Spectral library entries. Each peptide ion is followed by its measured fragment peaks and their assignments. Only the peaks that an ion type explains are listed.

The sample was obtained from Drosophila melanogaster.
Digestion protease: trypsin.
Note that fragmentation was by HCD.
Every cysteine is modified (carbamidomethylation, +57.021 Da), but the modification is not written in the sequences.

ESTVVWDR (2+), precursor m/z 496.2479
102.056 13 a1
158.093 4 y1-NH3
159.092 3 immonium W
173.129 16 int(TV-CO)
175.120 38 y1
183.113 6 int(TV-H2O)
189.088 8 a2
199.072 10 b2-H2O
201.124 7 int(TV)
217.083 4 b2
273.120 3 y2-NH3
286.154 4 int(VW)
290.147 11 y2
300.120 15 b3-H2O
399.189 15 b4-H2O
459.202 5 y3-NH3
476.227 75 y3
558.270 3 y4-NH3
575.296 100 y4
674.365 29 y5
775.413 22 y6
862.442 6 y7
How sure: 99%